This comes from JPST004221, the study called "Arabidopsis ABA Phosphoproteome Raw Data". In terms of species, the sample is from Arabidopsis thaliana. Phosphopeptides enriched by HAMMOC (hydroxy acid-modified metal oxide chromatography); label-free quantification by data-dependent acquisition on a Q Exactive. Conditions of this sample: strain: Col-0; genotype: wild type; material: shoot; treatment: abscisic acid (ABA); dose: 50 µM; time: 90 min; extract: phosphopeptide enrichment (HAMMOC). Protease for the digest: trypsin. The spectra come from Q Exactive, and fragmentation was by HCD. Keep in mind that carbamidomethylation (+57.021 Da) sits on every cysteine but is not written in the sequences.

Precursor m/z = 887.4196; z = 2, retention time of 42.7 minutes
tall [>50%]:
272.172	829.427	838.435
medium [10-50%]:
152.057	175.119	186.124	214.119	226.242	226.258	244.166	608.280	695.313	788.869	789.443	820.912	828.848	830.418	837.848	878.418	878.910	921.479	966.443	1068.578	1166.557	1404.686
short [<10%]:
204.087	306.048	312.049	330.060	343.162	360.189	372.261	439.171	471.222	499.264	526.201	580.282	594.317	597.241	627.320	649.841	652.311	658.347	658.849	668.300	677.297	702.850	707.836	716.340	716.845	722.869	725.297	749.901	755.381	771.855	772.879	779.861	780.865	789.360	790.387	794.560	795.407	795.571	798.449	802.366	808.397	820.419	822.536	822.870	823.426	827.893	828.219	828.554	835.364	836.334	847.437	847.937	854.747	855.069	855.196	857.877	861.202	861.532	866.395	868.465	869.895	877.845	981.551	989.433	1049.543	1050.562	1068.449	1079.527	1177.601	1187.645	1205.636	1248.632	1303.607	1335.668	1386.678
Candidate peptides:
#1 NVEQHSLLQQASS[Phospho]PR (0.99)
Modifications: phosphorylation on S13
Chemical formula: C70H117N24O28P
Theoretical neutral mass: 1772.8207 Da
Error: +2.2 ppm
Cleavages seen: 13 of 14
Residues whose order the peaks leave open: N1-V2
Interpreted peaks: y1 (175.119); y2 (272.172); y3 (439.171); y4 (526.201); y5 (597.241); y6 (725.297); y8 (966.443); y9 (1079.527); y10 (1166.557); y11 (1303.607); y11^2+ (652.311); y12^2+ (716.340); y13^2+ (780.865); b2 (214.119); b3 (343.162); b4 (471.222); b5 (608.280); b6 (695.313); b7 (808.397); b8 (921.479); b9 (1049.543); b10 (1177.601); b11 (1248.632); b12 (1335.668); y5-H3PO4 (499.264); y6-H3PO4 (627.320); y7-H3PO4 (755.381); y7-NH3 (836.334); y8-H3PO4 (868.465); y9-H3PO4 (981.551); y10-H3PO4 (1068.578); y11-H3PO4 (1205.636); y13-H2O^2+ (771.855); b6-H2O (677.297); b7-H2O (790.387); b13-H3PO4 (1404.686); b13-H3PO4^2+ (702.850); a2 (186.124); a5 (580.282); prec-H3PO4^2+ (838.435); prec-H2O^2+ (878.418); prec-NH3^2+ (878.910); y12^2+ isotope (716.845)